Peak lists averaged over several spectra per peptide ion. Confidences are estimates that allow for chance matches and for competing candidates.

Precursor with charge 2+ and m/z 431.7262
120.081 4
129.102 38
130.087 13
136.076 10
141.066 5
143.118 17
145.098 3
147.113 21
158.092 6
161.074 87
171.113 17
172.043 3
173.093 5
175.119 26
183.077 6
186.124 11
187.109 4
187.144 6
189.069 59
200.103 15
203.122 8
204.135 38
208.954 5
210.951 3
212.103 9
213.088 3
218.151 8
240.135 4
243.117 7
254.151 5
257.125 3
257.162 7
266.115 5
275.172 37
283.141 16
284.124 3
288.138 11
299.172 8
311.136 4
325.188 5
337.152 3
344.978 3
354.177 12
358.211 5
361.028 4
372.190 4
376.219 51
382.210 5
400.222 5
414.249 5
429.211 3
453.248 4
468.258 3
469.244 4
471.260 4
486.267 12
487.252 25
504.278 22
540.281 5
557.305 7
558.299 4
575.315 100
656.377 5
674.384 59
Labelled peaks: 575.315 y6; 161.074 a2; 674.384 y7; 189.069 b2; 376.219 y4; 204.135 y2; 129.102 y1-18; 275.172 y3; 504.278 y5; 147.113 y1; 171.113 int(VA); 143.118 int(VA-28); 200.103 int(AQ); 130.087 y1-17; 486.267 y5-18; 186.124 y2-18; 288.138 b3; 299.172 int(VAQ); 557.305 y6-18; 257.162 y3-18; 358.211 y4-18; 173.093 int(TA); 656.377 y7-18; 400.222 int(VAQT); 372.190 int(AQTA); 187.109 y2-17; 558.299 y6-18 isotope; 145.098 int(TA-28)
Best match: GMVAQTAGK (99%)
Elemental formula: C35H63N11O12S
Source protein: Fatty acid oxidation complex subunit alpha (fadB, P21177)
Position in protein: 238-246
Order not fixed by the main ion series: G1-M2

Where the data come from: Sample origin: Escherichia coli. The fragments were produced by HCD.